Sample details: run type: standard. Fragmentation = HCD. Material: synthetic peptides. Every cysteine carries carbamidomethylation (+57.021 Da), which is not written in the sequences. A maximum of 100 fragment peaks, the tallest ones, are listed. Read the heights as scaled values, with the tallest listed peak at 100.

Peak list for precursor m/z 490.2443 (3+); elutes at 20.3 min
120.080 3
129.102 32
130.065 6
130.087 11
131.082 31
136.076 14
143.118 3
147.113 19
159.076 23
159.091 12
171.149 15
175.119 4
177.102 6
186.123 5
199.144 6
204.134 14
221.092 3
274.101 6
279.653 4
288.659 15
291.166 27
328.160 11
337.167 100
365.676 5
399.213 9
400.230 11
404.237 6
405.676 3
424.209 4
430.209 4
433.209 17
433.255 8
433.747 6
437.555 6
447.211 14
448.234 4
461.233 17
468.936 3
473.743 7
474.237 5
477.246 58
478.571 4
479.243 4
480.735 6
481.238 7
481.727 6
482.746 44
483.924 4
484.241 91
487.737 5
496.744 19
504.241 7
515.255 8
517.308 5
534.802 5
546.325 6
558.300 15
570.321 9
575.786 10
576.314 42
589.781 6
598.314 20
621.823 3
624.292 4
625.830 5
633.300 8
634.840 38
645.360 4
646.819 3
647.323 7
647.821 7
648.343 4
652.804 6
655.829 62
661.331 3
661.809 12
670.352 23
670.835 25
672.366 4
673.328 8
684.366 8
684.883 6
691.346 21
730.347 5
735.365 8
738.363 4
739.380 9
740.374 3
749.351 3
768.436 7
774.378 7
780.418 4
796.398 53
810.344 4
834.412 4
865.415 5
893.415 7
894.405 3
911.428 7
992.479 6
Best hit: SADRKDGYVWSGK 0.99
PTMs: none
Theoretical neutral mass: 1467.7106 Da
Mass error: +0.3 ppm
Intensity explained: 68%
Bonds covered: 12 of 12
Peaks accounted for: y1 at 147.113, y2 at 204.134, y3 at 291.166, y4 at 477.246, y5 at 576.314, y5^2 at 288.659, y6 at 739.380, y7 at 796.398, y8 at 911.428, y10^2 at 598.314, y10^3 at 399.213, y11^2 at 655.829, y11^3 at 437.555, y12^2 at 691.346, y12^3 at 461.233, b2 at 159.076, b3 at 274.101, b4 at 430.209, b5 at 558.300, b5^2 at 279.653, b6 at 673.328, b6^2 at 337.167, b7 at 730.347, b7^2 at 365.676, b8 at 893.415, b8^2 at 447.211, b9 at 992.479, b9^2 at 496.744, b10^2 at 589.781, b11^2 at 633.300, b12^2 at 661.809, y1-H2O at 129.102, y1-NH3 at 130.087, y2-H2O at 186.123, y8-NH3 at 894.405, y11-H2O^2 at 646.819, b6-H2O^2 at 328.160, b9-H2O^2 at 487.737, b11-H2O^2 at 624.292, b12-H2O^2 at 652.804, a2 at 131.082, a8 at 865.415, parent-H2O^3 at 484.241, internal GY at 221.092, internal DRK at 400.230, internal DRKD at 515.255, immonium Y at 136.076, immonium W at 159.091